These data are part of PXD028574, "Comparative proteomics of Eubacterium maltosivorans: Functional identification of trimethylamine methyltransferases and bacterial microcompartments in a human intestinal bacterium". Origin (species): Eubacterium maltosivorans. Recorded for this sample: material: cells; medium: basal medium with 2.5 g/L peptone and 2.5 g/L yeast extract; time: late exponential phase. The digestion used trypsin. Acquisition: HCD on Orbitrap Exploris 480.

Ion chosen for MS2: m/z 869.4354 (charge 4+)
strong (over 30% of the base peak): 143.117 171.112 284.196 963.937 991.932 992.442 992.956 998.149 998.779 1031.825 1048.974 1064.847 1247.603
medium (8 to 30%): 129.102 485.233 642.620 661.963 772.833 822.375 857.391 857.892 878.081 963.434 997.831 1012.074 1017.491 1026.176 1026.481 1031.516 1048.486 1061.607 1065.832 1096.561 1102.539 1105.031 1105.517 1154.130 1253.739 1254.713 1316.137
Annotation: {"143.117": "a2", "171.112": "b2", "284.196": "b3", "642.620": "y17+++", "857.391": "y15++", "857.892": "y15++ iso1", "963.434": "y17++", "963.937": "y17++ iso1", "991.932": "y18++", "992.442": "y18++ iso1", "1048.486": "y19++", "1105.031": "y20++"}
Proposed peptide: GILVTPTYHGNLLIGPDAVNDESVDRDTHAER
Match probability: 90%
Molecular formula: C149H236N44O52
Intensity explained: 38%
Bond coverage: 7 of 31
Precursor neutral mass: 3473.712 Da
Residues the ladder does not order: G1-I2, V4-L12, P16-D17, A18-R32